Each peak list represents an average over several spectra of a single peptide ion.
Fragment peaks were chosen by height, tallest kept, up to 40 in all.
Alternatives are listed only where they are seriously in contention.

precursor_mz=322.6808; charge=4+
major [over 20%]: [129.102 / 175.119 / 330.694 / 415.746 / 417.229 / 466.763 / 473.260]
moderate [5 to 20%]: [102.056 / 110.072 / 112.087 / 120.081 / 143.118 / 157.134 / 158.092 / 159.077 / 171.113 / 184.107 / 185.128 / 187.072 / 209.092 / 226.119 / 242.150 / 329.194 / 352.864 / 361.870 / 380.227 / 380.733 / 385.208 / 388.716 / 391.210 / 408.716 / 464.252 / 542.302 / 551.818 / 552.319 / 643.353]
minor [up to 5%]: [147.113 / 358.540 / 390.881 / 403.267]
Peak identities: 175.119 -> y1+, 330.694 -> y5++, 380.227 -> y6++, 415.746 -> y7++, 473.260 -> y8++, 358.540 -> y9+++, 158.092 -> y1-NH3+, 643.353 -> y5-NH3+, 464.252 -> y8-H2O++, 143.118 -> int AV-CO, 159.077 -> int DA-CO, 171.113 -> int AV, 187.072 -> int DA, 102.056 -> imm E, 112.087 -> imm R-NH3, 380.733 -> y6++ 13C
First choice: VDKDAVSRLER
Conf.: very high, 99%
Mods: none; Chemical formula: C53H94N18O19; Calculated monoisotopic mass: 1286.6943 Da; Intensity explained: 53%; Bond coverage: 6 of 10; Protein match: Asparagine--tRNA ligase (asnS, P0A8M0); Taxon: Escherichia coli

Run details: Sample: Escherichia coli. Fragmentation used: HCD.